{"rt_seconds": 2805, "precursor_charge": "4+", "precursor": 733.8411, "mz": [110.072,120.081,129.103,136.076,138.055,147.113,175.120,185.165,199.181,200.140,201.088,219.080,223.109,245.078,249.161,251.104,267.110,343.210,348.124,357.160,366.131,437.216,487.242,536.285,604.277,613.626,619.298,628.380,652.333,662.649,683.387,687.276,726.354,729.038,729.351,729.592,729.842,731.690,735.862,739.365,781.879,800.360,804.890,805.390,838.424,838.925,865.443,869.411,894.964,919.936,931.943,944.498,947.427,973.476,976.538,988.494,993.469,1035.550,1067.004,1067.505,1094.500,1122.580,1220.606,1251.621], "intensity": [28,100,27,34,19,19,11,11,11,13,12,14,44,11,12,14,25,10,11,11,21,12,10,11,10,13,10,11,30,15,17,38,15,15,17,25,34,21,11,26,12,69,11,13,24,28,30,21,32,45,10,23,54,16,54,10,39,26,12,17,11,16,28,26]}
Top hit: HEAYGELFFTEETKYNPHSPYSASK - almost certain, 99%
Elemental formula: C134H186N32O43
Calculated mass: 2931.3352 Da
Precursor mass error: +0.0 ppm
Explained intensity: 56%
Cleavages seen: 11 of 24
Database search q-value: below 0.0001
Order taken from the database: H1-E2, A3-E6, E12-N16, P17-H18, P20-S24
Marked peaks: [(147.11, "y1 +K"), (652.33, "y6"), (739.37, "y7 +S"), (973.48, "y9 +PH"), (487.24, "y9++"), (804.89, "y14++"), (869.41, "y15++ +E"), (919.94, "y16++ +T"), (613.63, "y16+++"), (993.47, "y17++ +F"), (662.65, "y17+++"), (1067.00, "y18++ +F"), (267.11, "b2 +HE"), (687.28, "b6"), (800.36, "b7 +L"), (947.43, "b8 +F"), (1094.50, "b9 +F"), (129.10, "y1-H2O"), (729.59, "precursor-NH3++++"), (201.09, "int EA"), (223.11, "int YS-CO"), (251.10, "int YS"), (110.07, "imm. H"), (120.08, "imm. F"), (136.08, "imm. Y"), (729.84, "precursor-NH3++++ isotope"), (805.39, "y14++ isotope"), (1067.51, "y18++ isotope")]

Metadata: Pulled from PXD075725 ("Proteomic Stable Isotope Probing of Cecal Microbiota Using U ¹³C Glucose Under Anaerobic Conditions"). The sample: organism: mouse cecal microbiota; treatment: 100% U-13C glucose labelling; medium: deoxygenated M9 medium with 0.3 g/L sodium thioglycolate; setting: anaerobic incubation. Proteins were proteolysed with trypsin. Data were collected with HCD fragmentation on Orbitrap Fusion Lumos.